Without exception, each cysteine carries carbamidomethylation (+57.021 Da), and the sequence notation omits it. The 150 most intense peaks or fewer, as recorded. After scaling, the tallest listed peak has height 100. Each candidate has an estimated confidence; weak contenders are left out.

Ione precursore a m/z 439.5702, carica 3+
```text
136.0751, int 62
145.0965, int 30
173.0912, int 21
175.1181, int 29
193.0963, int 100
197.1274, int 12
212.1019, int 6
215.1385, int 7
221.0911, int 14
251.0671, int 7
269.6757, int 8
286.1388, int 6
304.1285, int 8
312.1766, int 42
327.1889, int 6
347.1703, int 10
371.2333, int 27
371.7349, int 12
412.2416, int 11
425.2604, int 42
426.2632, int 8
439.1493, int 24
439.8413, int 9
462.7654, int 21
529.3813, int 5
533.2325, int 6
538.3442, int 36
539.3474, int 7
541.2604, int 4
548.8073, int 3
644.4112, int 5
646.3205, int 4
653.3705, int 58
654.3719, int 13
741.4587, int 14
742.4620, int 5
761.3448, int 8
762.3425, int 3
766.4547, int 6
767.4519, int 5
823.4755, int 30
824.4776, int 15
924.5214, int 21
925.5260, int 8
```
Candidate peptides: {"GYTATGLDLLHR": "99%"}
Calculated monoisotopic mass: 1315.6884 Da; Mass error: +0.2 ppm; Cleavages seen: 9 of 11; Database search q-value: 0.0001; Observed mass: 1315.689 Da
Annotation: 175.12 y1 | 312.18 y2 | 425.26 y3 | 538.34 y4 | 269.68 y4++ | 653.37 y5 | 327.19 y5++ | 766.45 y6 | 823.48 y7 | 412.24 y7++ | 924.52 y8 | 462.77 y8++ | 548.81 y10++ | 221.09 b2 | 304.13 b3-H2O | 533.23 b6-H2O | 646.32 b7-H2O | 761.34 b8-H2O | 193.10 a2 | 145.10 internal-TA-CO | 173.09 internal-TA | 286.14 internal-GLD | 136.08 imm(Y) | 426.26 y3 M+1 | 539.35 y4 M+1 | 654.37 y5 M+1 | 762.34 b8-H2O M+1 | 767.45 y6 M+1 | 824.48 y7 M+1 | 925.53 y8 M+1

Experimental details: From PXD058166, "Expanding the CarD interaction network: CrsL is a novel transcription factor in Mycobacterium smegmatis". The material is from Mycolicibacterium smegmatis. Experimental condition: material: cells; genotype: ApeB-FLAG; treatment: anhydrotetracycline induction; dose: 10 ng/mL anhydrotetracycline; time: stationary phase (24 h); medium: Middlebrook 7H9 with 0.2% glycerol and 0.05% Tween 80; extract: anti-FLAG immunoprecipitation eluate. Enzyme used for proteolysis: trypsin. Spectra were acquired by HCD fragmentation; the instrument was Orbitrap Fusion Lumos.